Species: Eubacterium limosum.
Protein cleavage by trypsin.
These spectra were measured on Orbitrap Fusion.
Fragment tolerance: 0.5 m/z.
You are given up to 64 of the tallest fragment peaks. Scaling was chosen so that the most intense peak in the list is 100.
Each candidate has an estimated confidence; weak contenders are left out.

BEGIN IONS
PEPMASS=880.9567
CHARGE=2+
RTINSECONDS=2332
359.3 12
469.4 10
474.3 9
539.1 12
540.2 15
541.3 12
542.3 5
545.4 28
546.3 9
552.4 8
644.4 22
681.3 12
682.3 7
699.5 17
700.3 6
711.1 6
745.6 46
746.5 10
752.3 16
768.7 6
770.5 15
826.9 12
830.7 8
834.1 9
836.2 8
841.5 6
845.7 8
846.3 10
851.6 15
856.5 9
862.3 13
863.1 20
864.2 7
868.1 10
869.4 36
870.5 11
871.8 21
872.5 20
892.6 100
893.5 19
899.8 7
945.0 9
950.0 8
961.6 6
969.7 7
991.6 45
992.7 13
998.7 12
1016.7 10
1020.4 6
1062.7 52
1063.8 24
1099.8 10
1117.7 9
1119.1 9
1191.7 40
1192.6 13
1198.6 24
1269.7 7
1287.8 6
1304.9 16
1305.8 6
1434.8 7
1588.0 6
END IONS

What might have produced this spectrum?
TPEELEAVFTVADALR
Probability: 99%

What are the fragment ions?
892.6 = y_8; 1062.7 = y_10; 745.6 = y_7; 991.6 = y_9; 1191.7 = y_11; 869.4 = b_8; 545.4 = y_5; 1198.6 = b_11-H2O; 1063.8 = y_10 iso1; 644.4 = y_6; 893.5 = y_8 iso1; 699.5 = b_6; 1304.9 = y_12; 752.3 = b_7-H2O; 851.6 = b_8-H2O; 770.5 = b_7; 1192.6 = y_11 iso1; 992.7 = y_9 iso1; 359.3 = y_3; 870.5 = b_8 iso1; 746.5 = y_7 iso1; 1016.7 = b_9; 474.3 = y_4; 546.3 = y_5 iso1; 1117.7 = b_10; 552.4 = b_5-H2O; 830.7 = y_15++; 1269.7 = b_12-H2O; 1305.8 = y_12 iso1; 700.3 = b_6 iso1; 841.5 = a_8

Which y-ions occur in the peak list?
y3, y4, y5, y6, y7, y8, y9, y10, y11, y12 and y15.

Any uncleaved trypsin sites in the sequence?
Zero missed sites.